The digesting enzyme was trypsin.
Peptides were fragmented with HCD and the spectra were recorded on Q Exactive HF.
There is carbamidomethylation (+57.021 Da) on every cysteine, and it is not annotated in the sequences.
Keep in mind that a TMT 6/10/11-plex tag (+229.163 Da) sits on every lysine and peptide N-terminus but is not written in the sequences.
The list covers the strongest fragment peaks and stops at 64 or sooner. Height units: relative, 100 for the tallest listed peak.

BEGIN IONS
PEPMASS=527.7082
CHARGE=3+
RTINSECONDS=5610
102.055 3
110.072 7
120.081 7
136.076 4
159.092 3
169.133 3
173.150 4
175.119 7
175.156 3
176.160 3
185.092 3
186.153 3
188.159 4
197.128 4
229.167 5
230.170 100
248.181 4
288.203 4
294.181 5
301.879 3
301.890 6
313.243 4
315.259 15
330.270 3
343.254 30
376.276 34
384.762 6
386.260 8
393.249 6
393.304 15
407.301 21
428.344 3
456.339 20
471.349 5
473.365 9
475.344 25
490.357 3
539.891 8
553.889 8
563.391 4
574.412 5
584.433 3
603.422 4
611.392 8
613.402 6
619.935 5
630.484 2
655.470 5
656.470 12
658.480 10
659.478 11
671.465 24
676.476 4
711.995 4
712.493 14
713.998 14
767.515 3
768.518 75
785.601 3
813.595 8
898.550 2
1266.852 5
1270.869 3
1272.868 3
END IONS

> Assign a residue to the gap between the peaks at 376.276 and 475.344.
The distance between the peaks is 99.068, which fits the residue mass of valine (V), 99.068.

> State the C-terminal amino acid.
K (lysine).

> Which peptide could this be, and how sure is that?
  LLKPPVVK (0.99)

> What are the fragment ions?
m/z 169.13: int PV-CO
m/z 197.13: int PV
m/z 230.17: intact tag
m/z 294.18: int PPV
m/z 315.26: a1
m/z 343.25: b1
m/z 376.28: y1
m/z 384.76: y5^2
m/z 393.25: int PPVV
m/z 407.30: b3^2
m/z 428.34: a2
m/z 456.34: b2
m/z 471.35: int LK
m/z 475.34: y2
m/z 553.89: b6^2
m/z 563.39: y6^2
m/z 574.41: y3
m/z 603.42: b7^2
m/z 619.94: y7^2
m/z 671.47: y4
m/z 768.52: y5
m/z 785.60: a3
m/z 813.60: b3

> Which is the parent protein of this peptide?
Myosin-binding protein C, cardiac-type (Mybpc3, O70468), residues 181 to 188.